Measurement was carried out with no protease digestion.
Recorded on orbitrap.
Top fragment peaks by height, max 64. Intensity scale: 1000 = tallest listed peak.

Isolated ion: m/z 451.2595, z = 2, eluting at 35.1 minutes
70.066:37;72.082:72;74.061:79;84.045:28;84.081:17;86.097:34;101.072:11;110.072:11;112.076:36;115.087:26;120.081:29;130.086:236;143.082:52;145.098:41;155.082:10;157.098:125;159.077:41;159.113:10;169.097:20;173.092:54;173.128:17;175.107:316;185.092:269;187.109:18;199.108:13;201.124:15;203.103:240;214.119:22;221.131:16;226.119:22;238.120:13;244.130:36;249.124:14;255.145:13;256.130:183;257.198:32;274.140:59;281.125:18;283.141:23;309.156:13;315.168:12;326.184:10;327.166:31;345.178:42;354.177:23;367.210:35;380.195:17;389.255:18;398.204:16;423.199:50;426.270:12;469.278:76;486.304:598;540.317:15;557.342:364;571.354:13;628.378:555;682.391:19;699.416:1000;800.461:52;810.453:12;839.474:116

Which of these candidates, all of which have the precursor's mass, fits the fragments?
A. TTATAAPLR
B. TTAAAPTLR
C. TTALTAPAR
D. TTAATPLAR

Select B (TTAAAPTLR). In terms of matched b and y ions, the counts are 5 for A, 9 for B, 5 for C and 7 for D.

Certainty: confident, 99%
Peak labels:
389.255,y3
486.304,y4
557.342,y5
628.378,y6
699.416,y7
800.461,y8
203.103,b2
274.140,b3
345.178,b4
469.278,y4-17
540.317,y5-17
682.391,y7-17
185.092,b2-18
256.130,b3-18
327.166,b4-18
398.204,b5-18
74.061,a1
175.107,a2
115.087,internal AA-28
143.082,internal AA
145.098,internal TA-28
155.082,internal TA-18
169.097,internal AP
173.092,internal TA
199.108,internal PT
214.119,internal AAA
226.119,internal TAA-18
244.130,internal TAA
315.168,internal TAAA
70.066,imm P
86.097,imm L/I